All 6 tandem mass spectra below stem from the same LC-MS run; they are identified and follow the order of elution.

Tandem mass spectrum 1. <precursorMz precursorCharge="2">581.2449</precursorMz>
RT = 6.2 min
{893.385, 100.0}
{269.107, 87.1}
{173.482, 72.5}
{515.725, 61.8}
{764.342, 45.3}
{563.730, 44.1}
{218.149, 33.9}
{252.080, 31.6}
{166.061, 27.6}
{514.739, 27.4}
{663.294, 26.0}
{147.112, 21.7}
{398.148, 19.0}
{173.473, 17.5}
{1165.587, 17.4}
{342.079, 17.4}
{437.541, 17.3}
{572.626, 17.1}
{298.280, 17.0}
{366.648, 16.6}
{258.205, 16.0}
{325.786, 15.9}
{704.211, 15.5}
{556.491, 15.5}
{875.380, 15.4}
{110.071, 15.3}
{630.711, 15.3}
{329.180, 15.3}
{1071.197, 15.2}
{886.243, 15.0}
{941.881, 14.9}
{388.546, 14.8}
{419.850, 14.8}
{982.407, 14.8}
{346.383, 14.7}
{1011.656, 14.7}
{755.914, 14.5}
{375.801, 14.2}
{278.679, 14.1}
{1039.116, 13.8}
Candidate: MHETSNDEAK (high)
Formula: C45H72N14O20S | Precursor error: -1.3 ppm | Bond coverage: 6 of 9 | Measured neutral mass: 1160.475 Da
Matched peaks:
y1: 147.112
y2: 218.149
y6: 663.294
y7: 764.342
y8: 893.385
y9++: 515.725
b2: 269.107
b3: 398.148
y3-H2O: 329.180
y8-H2O: 875.380
immonium H: 110.071

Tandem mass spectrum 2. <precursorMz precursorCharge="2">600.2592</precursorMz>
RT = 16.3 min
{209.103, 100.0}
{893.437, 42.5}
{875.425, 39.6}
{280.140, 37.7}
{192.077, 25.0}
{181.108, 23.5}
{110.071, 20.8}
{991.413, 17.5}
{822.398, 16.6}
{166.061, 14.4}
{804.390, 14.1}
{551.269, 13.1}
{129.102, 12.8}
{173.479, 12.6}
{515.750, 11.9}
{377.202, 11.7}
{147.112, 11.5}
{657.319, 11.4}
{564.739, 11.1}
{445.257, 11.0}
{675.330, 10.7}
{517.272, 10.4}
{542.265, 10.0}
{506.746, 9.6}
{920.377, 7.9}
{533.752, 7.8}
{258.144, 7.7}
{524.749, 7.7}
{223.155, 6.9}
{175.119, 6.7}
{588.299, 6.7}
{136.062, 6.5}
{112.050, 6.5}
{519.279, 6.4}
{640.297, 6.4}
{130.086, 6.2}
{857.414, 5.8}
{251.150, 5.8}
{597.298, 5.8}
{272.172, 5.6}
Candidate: AHAFSS[+79.9663]AATEK (fairly high); else AHAFS[+79.9663]SAATEK (very low)
These differ only in where the modification sits.
Formula: C48H75N14O20P | Precursor error: +1.6 ppm | Bond coverage: 6 of 10 | Measured neutral mass: 1198.504 Da
Matched peaks (first sequence):
y1: 147.112
y3: 377.202
y5: 519.279
y8: 920.377
y9: 991.413
y10++: 564.739
b2: 209.103
b3: 280.140
y1-H2O: 129.102
y1-NH3: 130.086
y2-H2O: 258.144
y6-H3PO4: 588.299
y7-H3PO4: 675.330
y8-H3PO4: 822.398
y9-H3PO4: 893.437
y10-H3PO4++: 515.750
a2: 181.108
p-H3PO4++: 551.269
immonium H: 110.071

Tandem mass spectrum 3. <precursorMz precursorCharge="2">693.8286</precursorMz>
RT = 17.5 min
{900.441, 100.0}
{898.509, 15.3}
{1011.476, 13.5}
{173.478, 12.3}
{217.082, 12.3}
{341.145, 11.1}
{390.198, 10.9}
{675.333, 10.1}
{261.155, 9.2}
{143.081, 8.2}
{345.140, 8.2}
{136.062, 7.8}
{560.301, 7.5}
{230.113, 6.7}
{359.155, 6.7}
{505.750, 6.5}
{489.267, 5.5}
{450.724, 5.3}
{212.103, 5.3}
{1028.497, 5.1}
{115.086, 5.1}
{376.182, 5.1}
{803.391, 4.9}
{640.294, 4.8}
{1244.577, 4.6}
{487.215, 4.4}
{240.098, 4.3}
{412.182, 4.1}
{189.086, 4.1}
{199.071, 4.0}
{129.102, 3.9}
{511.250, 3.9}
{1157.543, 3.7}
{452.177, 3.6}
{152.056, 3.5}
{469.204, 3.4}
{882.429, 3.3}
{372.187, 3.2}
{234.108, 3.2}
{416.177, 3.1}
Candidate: AASEQPQDAVEGGK (high)
Formula: C56H91N17O24 | Precursor error: +0.3 ppm | Bond coverage: 10 of 13 | Measured neutral mass: 1385.643 Da
Matched peaks:
y3: 261.155
y4: 390.198
y5: 489.267
y6: 560.301
y7: 675.333
y8: 803.391
y9: 900.441
y9++: 450.724
y10: 1028.497
y11: 1157.543
y12: 1244.577
b2: 143.081
b3: 230.113
b4: 359.155
b5: 487.215
y1-H2O: 129.102
y4-H2O: 372.187
y9-H2O: 882.429
y10-NH3: 1011.476
y10-H2O++: 505.750
b3-H2O: 212.103
b4-H2O: 341.145
b5-H2O: 469.204
a2: 115.086
internal SE-CO: 189.086
internal SE-H2O: 199.071
internal SE: 217.082
internal SEQ: 345.140
internal PQDA: 412.182
internal ASEQ: 416.177
internal PQDAV: 511.250
internal PQDAVE: 640.294

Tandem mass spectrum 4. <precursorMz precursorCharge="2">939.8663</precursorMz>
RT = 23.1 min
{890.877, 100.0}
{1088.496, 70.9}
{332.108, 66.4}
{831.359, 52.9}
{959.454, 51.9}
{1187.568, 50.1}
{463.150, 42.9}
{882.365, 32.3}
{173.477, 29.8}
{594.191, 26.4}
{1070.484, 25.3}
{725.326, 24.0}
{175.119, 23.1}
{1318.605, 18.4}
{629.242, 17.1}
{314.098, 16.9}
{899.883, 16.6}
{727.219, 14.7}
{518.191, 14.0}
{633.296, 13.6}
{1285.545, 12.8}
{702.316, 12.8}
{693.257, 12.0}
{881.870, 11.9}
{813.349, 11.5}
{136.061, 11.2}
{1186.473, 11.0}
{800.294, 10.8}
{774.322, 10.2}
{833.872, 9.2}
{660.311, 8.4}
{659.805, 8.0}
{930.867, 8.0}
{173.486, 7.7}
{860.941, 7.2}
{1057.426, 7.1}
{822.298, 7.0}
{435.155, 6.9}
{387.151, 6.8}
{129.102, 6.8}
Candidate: DTDMMVEKES[+79.9663]TQNDR (fairly high)
Formula: C69H116N21O34PS2 | Precursor error: +0.4 ppm | Bond coverage: 8 of 14 | Measured neutral mass: 1877.718 Da
Matched peaks:
y1: 175.119
y5: 633.296
y6: 800.294
y8: 1057.426
y9: 1186.473
y10: 1285.545
y12++: 774.322
b3: 332.108
b4: 463.150
b5: 594.191
b6: 693.257
b7: 822.298
y6-H3PO4: 702.316
y7-H3PO4: 831.359
y8-H3PO4: 959.454
y9-H3PO4: 1088.496
y10-H3PO4: 1187.568
y11-H3PO4: 1318.605
y11-H3PO4++: 659.805
y12-H3PO4++: 725.326
b3-H2O: 314.098
a4: 435.155
p-H3PO4++: 890.877
p-H2O++: 930.867
y11-H3PO4++ iso1: 660.311

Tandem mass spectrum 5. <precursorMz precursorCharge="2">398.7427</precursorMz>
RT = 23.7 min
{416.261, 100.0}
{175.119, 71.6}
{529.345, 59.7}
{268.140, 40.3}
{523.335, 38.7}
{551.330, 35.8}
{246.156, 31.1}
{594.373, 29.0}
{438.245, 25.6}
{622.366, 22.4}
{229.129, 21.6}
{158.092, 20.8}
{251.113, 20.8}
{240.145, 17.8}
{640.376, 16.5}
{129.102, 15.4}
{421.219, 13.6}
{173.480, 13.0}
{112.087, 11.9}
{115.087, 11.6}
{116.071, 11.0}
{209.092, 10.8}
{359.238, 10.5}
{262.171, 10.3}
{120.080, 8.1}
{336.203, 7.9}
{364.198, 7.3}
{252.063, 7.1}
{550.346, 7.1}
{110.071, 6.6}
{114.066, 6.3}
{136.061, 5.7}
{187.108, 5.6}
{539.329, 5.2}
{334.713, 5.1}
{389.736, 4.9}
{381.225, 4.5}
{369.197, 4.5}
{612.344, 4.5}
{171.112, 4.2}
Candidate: [-17.0265]-QRIGIAR (high)
Formula: C34H61N13O9 | Precursor error: -0.8 ppm | Bond coverage: 5 of 6 | Measured neutral mass: 795.471 Da
Matched peaks:
y1: 175.119
y2: 246.156
y3: 359.238
y4: 416.261
y5: 529.345
b2: 268.140
b3: 381.225
b4: 438.245
b5: 551.330
b6: 622.366
y1-NH3: 158.092
y2-NH3: 229.129
y6-NH3++: 334.713
b2-NH3: 251.113
b3-NH3: 364.198
b4-NH3: 421.219
a2: 240.145
a5: 523.335
a6: 594.373
p-H2O++: 389.736
internal IG: 171.112
immonium R-NH3: 112.087

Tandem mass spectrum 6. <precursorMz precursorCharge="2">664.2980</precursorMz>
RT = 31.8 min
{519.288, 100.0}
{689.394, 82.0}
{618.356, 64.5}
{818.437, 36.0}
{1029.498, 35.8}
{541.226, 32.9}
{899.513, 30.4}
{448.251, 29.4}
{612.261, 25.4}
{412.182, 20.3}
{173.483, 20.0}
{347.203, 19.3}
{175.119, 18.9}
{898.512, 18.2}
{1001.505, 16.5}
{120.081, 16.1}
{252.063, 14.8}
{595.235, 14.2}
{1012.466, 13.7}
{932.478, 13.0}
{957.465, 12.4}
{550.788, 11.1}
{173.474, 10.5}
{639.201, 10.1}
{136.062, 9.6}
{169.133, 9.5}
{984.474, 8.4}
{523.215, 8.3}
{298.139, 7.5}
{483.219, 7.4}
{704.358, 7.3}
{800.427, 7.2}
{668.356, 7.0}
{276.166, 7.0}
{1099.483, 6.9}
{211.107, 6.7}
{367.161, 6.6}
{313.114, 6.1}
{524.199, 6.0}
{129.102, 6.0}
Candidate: [+42.0106]-SVS[+79.9663]NEAVATATR (high)
Formula: C50H87N16O24P | Precursor error: -0.2 ppm | Bond coverage: 10 of 11 | Measured neutral mass: 1326.581 Da
Matched peaks:
y1: 175.119
y2: 276.166
y3: 347.203
y4: 448.251
y5: 519.288
y6: 618.356
y7: 689.394
y8: 818.437
y9: 932.478
y10: 1099.483
b5: 639.201
y8-H2O: 800.427
y10-H3PO4: 1001.505
y11-H3PO4++: 550.788
b2-H2O: 211.107
b3-H3PO4: 298.139
b4-H3PO4: 412.182
b5-H3PO4: 541.226
b6-H3PO4: 612.261

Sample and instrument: This one is from Alicyclobacillus acidoterrestris. The study asks how the juice-spoilage bacterium Alicyclobacillus acidoterrestris responds to acid stress at the level of protein phosphorylation. Log-phase cells were moved into medium at pH 2.0, 2.5, 3.0 or 4.0 (control) for 20 or 60 minutes and analysed by quantitative phosphoproteomics. Cells ground in liquid nitrogen, lysed in urea buffer, TCA precipitated, trypsin digested, reduced and alkylated; phosphopeptides enriched; LC-MS/MS on Q Exactive HF. Sample conditions: material: cells; medium: AAM medium. The proteins were cleaved with trypsin. Fragment spectra were generated by HCD and measured on Q Exactive HF.